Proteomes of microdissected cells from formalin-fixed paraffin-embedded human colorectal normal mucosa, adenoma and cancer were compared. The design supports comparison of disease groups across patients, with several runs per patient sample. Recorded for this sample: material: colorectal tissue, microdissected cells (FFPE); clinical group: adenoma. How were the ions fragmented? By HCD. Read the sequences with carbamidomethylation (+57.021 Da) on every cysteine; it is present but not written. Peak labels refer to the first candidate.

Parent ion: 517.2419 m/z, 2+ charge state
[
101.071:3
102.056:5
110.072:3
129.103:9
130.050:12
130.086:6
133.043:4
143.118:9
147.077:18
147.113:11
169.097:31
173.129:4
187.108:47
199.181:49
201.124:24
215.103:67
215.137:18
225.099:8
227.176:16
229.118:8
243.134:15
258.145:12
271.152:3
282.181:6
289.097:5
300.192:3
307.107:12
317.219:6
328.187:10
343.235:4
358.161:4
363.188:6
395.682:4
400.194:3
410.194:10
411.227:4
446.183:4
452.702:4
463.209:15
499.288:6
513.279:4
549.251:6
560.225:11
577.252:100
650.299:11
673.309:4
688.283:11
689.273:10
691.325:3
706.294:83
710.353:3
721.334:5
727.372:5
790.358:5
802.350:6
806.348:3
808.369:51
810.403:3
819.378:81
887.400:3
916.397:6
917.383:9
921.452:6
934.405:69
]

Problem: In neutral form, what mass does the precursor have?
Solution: Applying (m/z − 1.00728) × 2 yields 1032.469 Da.

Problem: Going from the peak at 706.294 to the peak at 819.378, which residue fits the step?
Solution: The interval measures 113.084 and matches leucine or isoleucine (L/I), residue mass 113.084.

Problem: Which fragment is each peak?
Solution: {"101.071": "Q immonium", "102.056": "E immonium", "130.050": "y1-NH3+", "133.043": "C(cam) immonium", "147.077": "y1+", "187.108": "a2+", "201.124": "internal DL-CO", "215.103": "b2+", "215.137": "internal LE-CO", "229.118": "internal DL", "243.134": "internal LE", "271.152": "internal NR", "289.097": "y2-H2O+", "300.192": "a3+", "307.107": "y2+", "328.187": "b3+", "358.161": "internal DLE", "400.194": "internal ENR", "410.194": "y6++", "446.183": "y3-NH3+", "463.209": "y3+", "513.279": "internal LENR", "560.225": "y4-NH3+", "577.252": "y4+", "688.283": "y5-H2O+", "689.273": "y5-NH3+", "706.294": "y5+", "710.353": "b6-NH3+", "727.372": "b6+", "802.350": "y6-NH3+", "819.378": "y6+", "887.400": "b7+", "916.397": "y7-H2O+", "917.383": "y7-NH3+", "934.405": "y7+"}

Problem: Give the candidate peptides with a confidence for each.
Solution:
#1 VDLENRCQ (0.99)